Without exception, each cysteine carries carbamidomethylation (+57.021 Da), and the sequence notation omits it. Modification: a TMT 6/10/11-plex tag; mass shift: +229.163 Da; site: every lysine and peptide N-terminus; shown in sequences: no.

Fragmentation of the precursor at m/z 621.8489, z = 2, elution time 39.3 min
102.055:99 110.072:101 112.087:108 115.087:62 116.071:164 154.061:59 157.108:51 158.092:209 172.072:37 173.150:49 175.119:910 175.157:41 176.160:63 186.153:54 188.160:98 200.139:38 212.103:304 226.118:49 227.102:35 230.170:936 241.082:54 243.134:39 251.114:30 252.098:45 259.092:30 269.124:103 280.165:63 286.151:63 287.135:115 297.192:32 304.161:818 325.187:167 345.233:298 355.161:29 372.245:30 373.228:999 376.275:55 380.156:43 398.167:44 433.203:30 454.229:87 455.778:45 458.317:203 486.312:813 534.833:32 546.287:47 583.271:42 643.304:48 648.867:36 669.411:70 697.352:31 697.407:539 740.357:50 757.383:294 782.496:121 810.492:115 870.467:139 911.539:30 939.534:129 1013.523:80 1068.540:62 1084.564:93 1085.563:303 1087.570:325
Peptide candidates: {"E[Methyl]LPNIEER": "90%"}
Modified residues: methylation on E1
Calculated mass: 1241.6819 Da
Mass error: +1.1 ppm
Matched intensity: 77%
Bonds covered: 6 of 7
Protein match: Collagen alpha-3(VI) chain (Col6a3, E9PWQ3)
Precursor neutral mass: 1241.683 Da
Stretches of unproven order: P3-N4
Labelled peaks: [(373.228, "b1"), (230.170, "cleaved tag"), (175.119, "y1"), (304.161, "y2"), (486.312, "b2"), (697.407, "b4"), (212.103, "internal-PN"), (345.233, "a1"), (757.383, "y6"), (158.092, "y1-NH3"), (458.317, "a2"), (325.187, "internal-LPN"), (870.467, "y7"), (939.534, "b6"), (782.496, "a5"), (287.135, "y2-NH3"), (810.492, "b5"), (112.087, "immonium R-NH3"), (102.055, "immonium E"), (454.229, "internal-PNIE"), (669.411, "a4"), (286.151, "y2-H2O"), (241.082, "internal-EE-H2O"), (157.108, "y1-H2O"), (740.357, "y6-NH3"), (643.304, "y5-NH3"), (546.287, "y4"), (583.271, "internal-PNIEE"), (243.134, "internal-IE"), (911.539, "a6"), (433.203, "y3"), (259.092, "internal-EE")]

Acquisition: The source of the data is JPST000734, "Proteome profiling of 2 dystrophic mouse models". The specimen is from Mus musculus. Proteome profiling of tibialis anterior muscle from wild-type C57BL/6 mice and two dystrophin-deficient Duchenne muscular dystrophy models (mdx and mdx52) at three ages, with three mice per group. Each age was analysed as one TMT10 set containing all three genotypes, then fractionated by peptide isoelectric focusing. Experimental condition: strain: C57BL/6 background; material: tibialis anterior muscle; health: mixed: healthy and Duchenne muscular dystrophy models; multiplexed genotypes: wild type, mdx, mdx52 (3 mice each); fraction: IEF fraction 55. Proteolytic enzyme: trypsin. MS/MS on Q Exactive, fragmentation by HCD.